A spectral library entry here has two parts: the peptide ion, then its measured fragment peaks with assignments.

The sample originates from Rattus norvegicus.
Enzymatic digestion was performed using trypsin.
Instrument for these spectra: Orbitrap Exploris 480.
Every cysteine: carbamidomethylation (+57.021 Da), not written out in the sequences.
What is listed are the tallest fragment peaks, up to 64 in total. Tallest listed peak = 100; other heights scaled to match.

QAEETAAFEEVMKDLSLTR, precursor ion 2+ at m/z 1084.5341
120.0810 19.6 [imm. F]
120.0853 3.1
129.1023 12.2
132.1755 3.1
133.0433 4.4
136.0757 5.0
147.1130 6.4
155.0814 5.1
167.0818 3.9
169.1335 4.4
171.1133 3.6
175.1189 10.9 [y(1)]
185.0918 3.2
197.1283 3.9
199.1073 4.4
200.1031 10.6 [b(2)]
212.1028 3.2
212.1272 3.0
213.0695 5.1
226.1195 3.9
226.3159 12.8
226.3314 100.0
227.1031 5.6
233.1648 4.6
244.1667 4.3
258.0912 5.7
261.1601 3.4
278.1531 4.6
294.1483 6.7
298.1402 9.1
306.8694 3.1
312.1191 5.4 [b(3)-NH3]
314.1503 6.6
329.1462 5.2 [b(3)]
332.1608 5.7
386.8321 3.2
387.1328 17.5
411.2236 4.5
414.2125 6.4
417.1838 3.6
458.1716 11.4
524.1956 4.3
543.2568 10.5
571.2546 6.2
589.3686 8.6 [y(5)]
704.3917 5.9 [y(6)]
850.4041 3.5
855.9368 3.4 [y(15)++]
928.8162 3.5
963.5244 9.4 [y(8)]
1062.6005 9.2 [y(9)]
1075.5297 8.0 [precursor-H2O++]
1076.0203 24.8 [precursor-NH3++]
1170.6873 5.2
1171.0427 4.7
1191.6425 12.4 [y(10)]
1194.0339 3.9
1226.5796 5.2
1320.6766 15.4 [y(11)]
1467.7561 15.0 [y(12)]
1538.7876 12.2 [y(13)]
1609.8184 6.6 [y(14)]
1710.8910 7.8 [y(15)]
1803.5811 3.5
How sure: 99%

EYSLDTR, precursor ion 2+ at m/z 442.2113
120.0808 21.5
129.0659 3.9
129.1023 48.5
130.0500 2.2
136.0619 2.3
136.0758 61.8 [imm. Y]
141.1023 2.1
143.0816 2.3
143.1179 2.7
145.0607 1.8
147.1130 9.1
153.0661 2.4
155.0816 2.4
159.0916 3.6
166.1139 2.0
171.1130 2.3
173.1285 21.2 [int. SL-CO]
175.1190 32.5 [y(1)]
185.0920 1.9
185.1647 2.6
187.1443 2.5
196.1449 2.4
197.1288 5.0
200.1028 1.8
200.1396 2.8
201.1236 7.8 [int. SL]
202.0862 6.7
207.1130 2.3
220.0970 3.9
225.0981 4.0
226.3248 12.1
244.1657 2.3
247.1078 48.6
249.1601 3.5
258.1450 2.8
262.1518 1.9
265.1183 30.8 [a(2)]
272.1727 3.1
274.1877 2.6
275.1028 8.2 [b(2)-H2O]
276.1668 100.0 [y(2)]
293.1136 2.2 [b(2)]
295.1108 4.6
303.2147 5.2
316.1511 1.8 [int. SLD]
362.1349 5.6 [b(3)-H2O]
363.7174 2.0
391.1937 46.4 [y(3)]
394.2141 2.1
429.2136 9.6
432.2574 3.0
456.2576 2.9
503.2939 5.1
504.2780 14.6 [y(4)]
522.3160 3.6
541.3022 3.7
561.2829 2.0
591.3099 61.1 [y(5)]
601.2969 1.8
616.3782 5.5
690.3705 3.0
744.4382 5.0
754.3754 3.6 [y(6)]
773.3536 2.9
How sure: 99%

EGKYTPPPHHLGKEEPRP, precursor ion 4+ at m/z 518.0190
120.0807 3.4
129.1022 13.5
136.0756 2.1 [imm. Y]
143.1179 1.7
147.1128 2.2
171.1126 1.0
173.1283 1.2
175.1189 9.4
186.1234 1.3
201.1233 1.1
226.3318 1.7
229.1295 2.1
233.1647 2.7
235.1189 1.7
272.1718 1.7 [y(2)]
299.0615 2.2
306.1597 1.8
369.2244 4.8 [y(3)]
490.2807 1.5
498.2679 1.5 [y(4)]
501.2910 1.2
532.2888 1.4
545.2502 2.0
561.2654 2.2 [b(5)-H2O]
579.2772 1.4 [b(5)]
607.2679 1.5
627.3093 1.2 [y(5)]
646.3157 4.1
676.2847 2.2
747.3830 1.4
761.3784 1.1
774.4105 7.4
789.3738 2.3
812.4267 2.2 [y(7)]
832.4180 1.8
834.3960 1.9
878.4222 2.9
919.4292 1.1
925.5095 1.8 [y(8)]
975.4744 1.4
1034.5232 100.0
1062.5692 3.4 [y(9)]
1199.6289 2.4 [y(10)]
1296.6812 4.5 [y(11)]
1393.7325 5.6 [y(12)]
1490.7878 2.6 [y(13)]
How sure: 99%

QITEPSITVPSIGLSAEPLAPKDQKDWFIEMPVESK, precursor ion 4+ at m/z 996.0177
120.0807 15.1 [imm. F]
129.1022 32.7 [y(1)-H2O]
136.0758 27.3
147.1127 13.0 [y(1)]
173.1284 13.4 [int. SI-CO]
175.1190 14.8
183.1493 14.8 [int. PL-CO]
185.0922 35.8 [int. PS]
201.1229 12.5 [int. SI]
211.1441 12.5 [int. PL]
214.1549 64.5 [a(2)]
226.3245 85.4
231.0976 18.0 [int. TE]
234.1449 20.1 [y(2)]
242.1499 32.3 [b(2)]
250.1181 14.6
270.1812 12.2
272.1730 24.3
278.1145 12.4
280.1653 36.8 [int. PSI-H2O]
298.1763 26.6 [int. PSI]
311.1717 14.1
326.1709 29.2 [b(3)-NH3]
343.1988 12.3 [b(3)]
355.1973 25.0 [int. PSIG]
371.2412 15.6
381.2133 41.2
399.2246 21.4 [int. PSIT]
454.2300 28.0 [b(4)-H2O]
468.2822 13.4 [int. PSIGL]
472.2396 21.5 [b(4)]
480.2815 37.4
498.2932 13.9 [int. PSITV]
559.3087 86.5 [y(5)]
681.4050 39.5
690.3484 32.4 [y(6)]
720.3845 15.2
755.3920 29.1
819.3893 28.5 [y(7)]
852.4412 13.6
852.4479 18.4 [b(8)-H2O]
914.5098 25.0
923.5118 17.6
932.4731 18.5 [y(8)]
933.3938 27.5
951.5172 31.4 [b(9)-H2O]
969.5339 22.5 [b(9)]
1054.5448 20.6
1079.5464 18.7 [y(9)]
1265.6243 20.5 [y(10)]
1328.6233 13.1
1427.6744 12.0
1976.9764 31.2 [y(16)]
1976.9845 18.3
1991.0122 100.0
2048.0068 15.5 [y(17)]
2258.1550 73.7 [y(19)]
2387.1809 14.3 [y(20)]
2458.2312 15.6 [y(21)]
2545.2502 35.7 [y(22)]
2658.2966 13.3
2715.3811 25.2 [y(24)]
2989.0168 33.0
3012.5435 68.6 [y(27)]
How sure: 98%

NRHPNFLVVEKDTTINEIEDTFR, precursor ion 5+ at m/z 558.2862
120.0806 36.1 [imm. F]
129.1022 29.8
136.0757 24.0
161.4291 6.3
175.1192 22.0 [y(1)]
217.0808 8.9 [int. DT]
226.3190 73.5
226.3350 100.0
231.1168 8.3
261.1577 6.2 [int. FL]
265.1178 15.5
286.0098 6.6
310.1563 11.7 [b(5)++]
322.1846 7.5 [y(2)]
370.6939 9.5
408.2106 9.5 [b(3)]
423.2354 11.8 [y(3)]
426.2375 14.4
469.0270 7.9
538.2621 18.8 [y(4)]
545.2875 6.9
570.9628 7.9
592.2659 14.8
596.8532 6.2
603.8205 7.4 [b(10)++]
617.3321 7.1
656.3294 7.1
658.3314 6.8
667.3053 66.2 [y(5)]
681.3335 19.1
725.3889 11.2 [b(12)++]
766.3739 22.0 [b(6)]
767.4060 8.6
780.3863 11.1 [y(6)]
794.4250 10.2
826.4357 12.7 [b(14)++]
879.4559 19.5
879.4586 7.8 [b(7)]
884.2048 7.2
941.4867 8.9
978.5285 29.1 [b(8)]
1569.0266 7.1
1615.8083 8.2
1634.8492 8.4
How sure: 99%